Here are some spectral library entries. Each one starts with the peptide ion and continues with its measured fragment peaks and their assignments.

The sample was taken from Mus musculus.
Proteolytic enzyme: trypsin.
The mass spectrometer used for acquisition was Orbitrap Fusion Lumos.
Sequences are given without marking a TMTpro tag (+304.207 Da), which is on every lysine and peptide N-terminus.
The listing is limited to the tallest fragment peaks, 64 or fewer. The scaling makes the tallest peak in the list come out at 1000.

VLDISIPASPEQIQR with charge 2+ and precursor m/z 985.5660
175.118 -> 336 [y1]
227.102 -> 53
230.170 -> 286
233.180 -> 115
256.129 -> 63 [int. PAS]
286.151 -> 57 [y2-17]
303.177 -> 60 [y2]
305.214 -> 472 [whole tag]
355.161 -> 206 [int. PEQ]
376.288 -> 526 [a1]
388.288 -> 93
404.283 -> 969 [b1]
420.242 -> 78
451.320 -> 66
468.246 -> 53 [int. PEQI]
482.225 -> 57 [int. PASPE]
517.367 -> 203 [b2]
544.320 -> 217 [y4]
610.282 -> 65 [int. PASPEQ]
632.394 -> 806 [b3]
662.367 -> 61
723.370 -> 57
745.478 -> 203 [b4]
753.389 -> 72 [y6-17]
770.415 -> 115 [y6]
814.499 -> 153 [b5-18]
832.510 -> 265 [b5]
858.451 -> 95
888.510 -> 159
927.584 -> 146 [b6-18]
945.594 -> 98 [b6]
946.596 -> 221
962.475 -> 60
1008.515 -> 62 [y9-17]
1009.516 -> 136
1025.538 -> 312 [y9]
1026.540 -> 891
1076.564 -> 53
1138.619 -> 61 [y10]
1225.653 -> 78 [y11]
1226.656 -> 245
1322.730 -> 59
1338.736 -> 114 [y12]
1339.741 -> 444
1340.744 -> 1000
1454.767 -> 85
1455.771 -> 240
1567.852 -> 91
1568.856 -> 361
1569.858 -> 782
1667.913 -> 52
1668.925 -> 119
1725.947 -> 58
1740.963 -> 67
1743.967 -> 144
1748.896 -> 59
1751.913 -> 76
1794.975 -> 160
1797.983 -> 112
1810.994 -> 67
1811.996 -> 478
1846.010 -> 56
1909.036 -> 121
1955.117 -> 102
Match confidence: firm

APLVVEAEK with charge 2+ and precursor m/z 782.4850
110.071 -> 67
136.076 -> 47
175.119 -> 79
183.149 -> 57 [int. PL-28]
211.144 -> 109 [int. PL]
230.170 -> 252
232.176 -> 79
304.230 -> 44
305.214 -> 325 [whole tag]
310.212 -> 121 [int. PLV]
321.208 -> 55
323.225 -> 84
333.209 -> 77
348.256 -> 319 [a1]
376.162 -> 45
376.251 -> 1000 [b1]
388.288 -> 117
392.248 -> 68
418.298 -> 66
451.319 -> 405 [y1]
473.302 -> 56 [b2]
489.336 -> 75
556.314 -> 42
558.393 -> 61 [a3]
560.372 -> 100
562.351 -> 49 [y2-18]
580.363 -> 150 [y2]
586.388 -> 239 [b3]
609.362 -> 42 [int. PLVVEA]
616.362 -> 68
629.397 -> 46
647.405 -> 107
651.399 -> 264 [y3]
657.463 -> 39 [a4]
685.456 -> 228 [b4]
699.910 -> 52
715.837 -> 46
740.394 -> 46
755.346 -> 60
760.489 -> 113
762.428 -> 40 [y4-18]
780.441 -> 203 [y4]
784.527 -> 92 [b5]
789.517 -> 75
810.363 -> 40
836.514 -> 43
843.521 -> 73
853.483 -> 38
879.511 -> 224 [y5]
884.389 -> 143
913.568 -> 128 [b6]
978.579 -> 135 [y6]
984.610 -> 53 [b7]
1011.559 -> 39
1033.595 -> 65
1113.638 -> 55 [b8]
1188.713 -> 301 [y8]
1338.752 -> 47
1339.603 -> 143
1343.765 -> 70
1402.821 -> 78
1403.819 -> 200
1499.743 -> 252
1499.881 -> 307
Match confidence: firm

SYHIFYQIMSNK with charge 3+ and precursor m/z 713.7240
110.071 -> 211 [H immonium]
120.081 -> 28 [F immonium]
136.075 -> 46 [Y immonium]
230.170 -> 148
233.180 -> 55
283.144 -> 34 [int. FY-28]
292.129 -> 51 [int. YQ]
305.214 -> 171 [whole tag]
311.139 -> 27 [int. FY]
348.257 -> 31
376.252 -> 100
388.288 -> 107
390.304 -> 45
392.246 -> 53 [b1]
418.299 -> 120
439.198 -> 33 [int. FYQ]
451.320 -> 303 [y1]
475.321 -> 81
505.331 -> 60
527.315 -> 36 [a2]
537.299 -> 28 [b2-18]
546.358 -> 97
550.390 -> 43
555.310 -> 359 [b2]
565.364 -> 95 [y2]
637.401 -> 109
652.396 -> 247 [y3]
664.375 -> 183 [a3]
677.401 -> 118
686.403 -> 57
692.369 -> 1000 [b3]
731.427 -> 37
750.484 -> 44
760.526 -> 215
777.458 -> 65 [a4]
783.437 -> 214 [y4]
790.483 -> 110
802.464 -> 36
805.454 -> 469 [b4]
881.525 -> 49
896.520 -> 94 [y5]
919.079 -> 29
924.528 -> 64 [a5]
949.537 -> 29
952.523 -> 230 [b5]
952.547 -> 63
964.543 -> 28
976.563 -> 39
1051.632 -> 39
1087.592 -> 60 [a6]
1115.588 -> 105 [b6]
1132.612 -> 52
1197.713 -> 27
1243.646 -> 113 [b7]
1265.742 -> 30
1266.741 -> 87
1381.836 -> 143
1426.877 -> 431
1591.974 -> 26
1637.029 -> 57
1691.041 -> 30
1724.065 -> 48
1821.081 -> 28
1980.219 -> 80
Match confidence: firm

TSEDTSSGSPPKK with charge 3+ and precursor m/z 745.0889
136.070 -> 45
143.166 -> 61
149.200 -> 55
149.218 -> 63
230.170 -> 293
232.177 -> 52
233.180 -> 112
272.173 -> 43
305.214 -> 189 [whole tag]
321.210 -> 48
336.221 -> 49
376.250 -> 47
388.288 -> 69
391.263 -> 61
406.263 -> 130 [b1]
419.257 -> 1000
451.319 -> 221 [y1]
504.281 -> 52
533.338 -> 75
552.787 -> 64
616.374 -> 126
622.336 -> 89 [b3]
644.368 -> 724
700.393 -> 42
701.390 -> 155
701.438 -> 57
717.421 -> 370
727.412 -> 256
728.391 -> 42
737.364 -> 256 [b4]
739.082 -> 92 [precursor-18(3+)]
749.447 -> 78
822.554 -> 49
824.554 -> 49
838.414 -> 80 [b5]
907.431 -> 45 [b6-18]
916.589 -> 80
925.441 -> 80 [b6]
980.673 -> 125 [y3]
984.484 -> 46 [a7]
994.456 -> 47 [b7-18]
1012.475 -> 54 [b7]
1028.561 -> 42
1031.058 -> 54
1036.563 -> 91
1069.497 -> 89 [b8]
1077.727 -> 820 [y4]
1128.536 -> 96 [a9]
1138.507 -> 77 [b9-18]
1156.527 -> 260 [b9]
1221.790 -> 52 [y6]
1222.774 -> 41
1253.573 -> 46 [b10]
1328.686 -> 139
1331.691 -> 70
1424.803 -> 56
1895.936 -> 51
1912.967 -> 82
1919.003 -> 53
1921.010 -> 71
1923.012 -> 89
1925.002 -> 50
1929.031 -> 41
2073.112 -> 267
Match confidence: firm

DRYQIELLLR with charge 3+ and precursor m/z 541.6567
110.071 -> 331
112.087 -> 60 [R-17 immonium]
120.081 -> 113
136.076 -> 225 [Y immonium]
158.092 -> 118 [y1-17]
175.119 -> 759 [y1]
178.304 -> 55
227.175 -> 47 [int. LL]
230.170 -> 118
233.180 -> 68
239.114 -> 91
243.134 -> 64 [int. IE]
271.176 -> 131 [y2-17]
288.203 -> 103 [y2]
288.675 -> 73 [b2(2+)]
305.214 -> 174 [whole tag]
323.204 -> 83
323.225 -> 619
388.288 -> 84
401.286 -> 100 [y3]
404.282 -> 112
418.297 -> 58
420.240 -> 131 [b1]
440.283 -> 108
451.319 -> 312
452.282 -> 87
476.780 -> 48
490.777 -> 51 [b5(2+)]
508.341 -> 142
514.371 -> 299 [y4]
535.983 -> 69 [precursor-17(3+)]
559.315 -> 198 [b2-17]
565.296 -> 52
597.843 -> 87
598.387 -> 90
620.396 -> 71
638.346 -> 145
643.413 -> 329 [y5]
648.402 -> 80
696.394 -> 53
722.378 -> 127 [b3-17]
739.407 -> 49 [b3]
756.496 -> 230 [y6]
767.459 -> 96
850.435 -> 90 [b4-17]
867.528 -> 46 [y7-17]
880.543 -> 94
884.552 -> 136 [y7]
925.581 -> 48
954.470 -> 51
1047.614 -> 205 [y8]
1067.553 -> 48
1081.703 -> 1000
1109.589 -> 477 [b6]
1175.620 -> 55
1203.719 -> 308 [y9]
1222.672 -> 483 [b7]
1294.720 -> 53
1307.754 -> 68 [a8]
1321.697 -> 58
1335.757 -> 417 [b8]
1444.793 -> 96
1461.817 -> 427
1490.814 -> 96
Match confidence: firm

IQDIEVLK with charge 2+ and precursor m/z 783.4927
110.071 -> 147
120.080 -> 49
136.075 -> 142
175.118 -> 137
178.306 -> 61
230.170 -> 213
233.180 -> 98
235.118 -> 39
274.186 -> 49
305.214 -> 240 [whole tag]
314.671 -> 38
323.224 -> 216
333.208 -> 50
345.223 -> 47
357.225 -> 64
388.287 -> 51
390.303 -> 115 [a1]
418.298 -> 380 [b1]
442.272 -> 60
451.319 -> 389 [y1]
473.588 -> 75
490.289 -> 61
511.282 -> 38
517.366 -> 217
548.371 -> 44
550.387 -> 131
564.403 -> 118 [y2]
603.377 -> 64
630.450 -> 88
661.382 -> 100 [b3]
663.471 -> 90 [y3]
706.434 -> 67
718.883 -> 44
734.508 -> 40
740.357 -> 39
743.404 -> 89
759.492 -> 127
764.444 -> 41
775.427 -> 92
789.475 -> 46
792.515 -> 37 [y4]
807.402 -> 40
872.445 -> 47
872.578 -> 51
885.479 -> 62
903.506 -> 62 [b5]
934.409 -> 41
959.616 -> 42
961.016 -> 44
985.529 -> 84
1002.456 -> 44
1002.574 -> 96 [b6]
1045.039 -> 37
1084.598 -> 177
1145.674 -> 58
1194.534 -> 58
1272.725 -> 63
1328.745 -> 43
1340.751 -> 207
1344.762 -> 273
1404.729 -> 49
1409.776 -> 72
1415.853 -> 73
1501.889 -> 1000
Match confidence: firm